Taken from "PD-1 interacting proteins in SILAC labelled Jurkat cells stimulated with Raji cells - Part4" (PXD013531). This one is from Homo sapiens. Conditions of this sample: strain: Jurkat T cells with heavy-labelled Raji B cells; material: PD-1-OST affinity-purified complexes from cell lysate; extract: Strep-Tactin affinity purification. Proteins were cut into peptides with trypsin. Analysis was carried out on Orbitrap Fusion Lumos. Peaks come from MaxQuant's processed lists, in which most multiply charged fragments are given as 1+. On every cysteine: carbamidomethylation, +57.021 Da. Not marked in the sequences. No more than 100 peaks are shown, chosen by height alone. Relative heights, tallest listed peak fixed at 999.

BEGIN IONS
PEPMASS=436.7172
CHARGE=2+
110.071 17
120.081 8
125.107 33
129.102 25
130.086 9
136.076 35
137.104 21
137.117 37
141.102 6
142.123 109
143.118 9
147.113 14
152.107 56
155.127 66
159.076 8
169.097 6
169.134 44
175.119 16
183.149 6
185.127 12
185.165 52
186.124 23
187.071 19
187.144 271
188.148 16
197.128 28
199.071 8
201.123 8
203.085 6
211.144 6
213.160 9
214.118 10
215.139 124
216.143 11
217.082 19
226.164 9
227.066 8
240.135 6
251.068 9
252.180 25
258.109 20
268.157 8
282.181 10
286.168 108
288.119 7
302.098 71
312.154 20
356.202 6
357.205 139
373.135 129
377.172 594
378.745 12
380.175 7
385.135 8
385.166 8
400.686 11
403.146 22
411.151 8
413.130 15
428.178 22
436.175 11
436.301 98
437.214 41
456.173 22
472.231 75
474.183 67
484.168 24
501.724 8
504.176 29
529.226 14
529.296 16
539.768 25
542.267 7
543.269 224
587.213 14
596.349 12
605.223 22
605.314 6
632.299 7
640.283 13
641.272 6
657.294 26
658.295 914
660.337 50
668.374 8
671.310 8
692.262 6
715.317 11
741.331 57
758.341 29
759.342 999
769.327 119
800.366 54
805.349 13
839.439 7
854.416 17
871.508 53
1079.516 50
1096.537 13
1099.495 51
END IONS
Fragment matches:
155.127: y(1) +K(+8.01)
286.168: y(2) +M
357.205: y(3) +A
472.231: y(4) +D
543.269: y(5) +A
658.295: y(6) +D
759.342: y(7) +T
380.175: y(7)^2
215.139: b(2) +LT
137.117: y(1)-H2O
268.157: y(2)-H2O
640.283: y(6)-H2O
641.272: y(6)-NH3
741.331: y(7)-H2O
197.128: b(2)-H2O
312.154: b(3)-H2O
187.144: a(2)
159.076: internal-DA-CO
187.071: internal-DA
199.071: internal-TD-H2O
203.085: internal-AM
217.082: internal-TD
258.109: internal-ADA
288.119: internal-TDA
302.098: internal-DAD
373.135: internal-DADA
403.146: internal-TDAD
188.148: a(2) iso1
216.143: b(2) iso1
Matches:
  LTDADAMK(+8.01) (confident, 99%)
Elemental formula: C29[13C]6H61N7[15N]2O14S
Monoisotopic mass: 871.4201 Da
Mass error: -0.3 ppm
Source protein: ATP synthase F(1) complex subunit alpha, mitochondrial (ATP5F1A, P25705)
Taxon: Homo sapiens
Measured neutral mass: 871.420 Da